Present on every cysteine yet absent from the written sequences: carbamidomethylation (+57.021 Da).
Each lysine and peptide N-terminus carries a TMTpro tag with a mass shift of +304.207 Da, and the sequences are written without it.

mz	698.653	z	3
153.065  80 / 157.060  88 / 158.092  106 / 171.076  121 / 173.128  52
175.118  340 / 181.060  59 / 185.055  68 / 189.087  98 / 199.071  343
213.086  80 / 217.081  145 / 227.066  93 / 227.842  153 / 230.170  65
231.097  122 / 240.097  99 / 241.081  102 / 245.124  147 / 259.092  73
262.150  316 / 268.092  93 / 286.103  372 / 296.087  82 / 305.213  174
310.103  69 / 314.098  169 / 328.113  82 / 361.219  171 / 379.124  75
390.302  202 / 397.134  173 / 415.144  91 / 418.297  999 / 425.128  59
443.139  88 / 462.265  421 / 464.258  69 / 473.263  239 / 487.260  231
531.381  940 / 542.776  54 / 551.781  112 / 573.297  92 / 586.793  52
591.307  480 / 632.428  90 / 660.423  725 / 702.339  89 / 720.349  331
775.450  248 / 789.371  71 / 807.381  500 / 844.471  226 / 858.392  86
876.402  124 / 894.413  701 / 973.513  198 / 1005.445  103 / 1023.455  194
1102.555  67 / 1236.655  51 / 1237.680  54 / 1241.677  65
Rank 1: LLEDS[Phospho]EESSEETVSR 99%
Modifications: phosphorylation on S5
Molecular formula: C76[13C]7H138N19[15N]2O39P
Theoretical neutral mass: 2092.9374 Da
Share of listed intensity explained: 74%
Source protein: Pre-mRNA-splicing factor ATP-dependent RNA helicase DHX16 (DHX16, O60231)
Measured neutral mass: 2092.937 Da
Labelled peaks:
- 158.092: y1-NH3
- 175.118: y1
- 189.087: internal-ES-CO
- 199.071: internal-ES-H2O
- 213.086: internal-ET-H2O
- 217.081: internal-ES
- 231.097: internal-ET
- 241.081: internal-EE-H2O
- 245.124: y2-NH3
- 259.092: internal-EE
- 262.150: y2
- 305.213: intact tag
- 361.219: y3
- 390.302: a1
- 418.297: b1
- 462.265: y4
- 531.381: b2
- 573.297: y5-H2O
- 591.307: y5
- 632.428: a3
- 660.423: b3
- 702.339: y6-H2O
- 720.349: y6
- 775.450: b4
- 789.371: y7-H2O
- 807.381: y7
- 844.471: b5-H3PO4
- 876.402: y8-H2O
- 894.413: y8
- 973.513: b6-H3PO4
- 1005.445: y9-H2O
- 1023.455: y9
- 1102.555: b7-H3PO4

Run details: Sample species: Homo sapiens. Sample conditions: method: TMTpro 18-plex, Orbitrap HCD MS2. The digesting enzyme was trypsin. The experiment used HCD for fragmentation.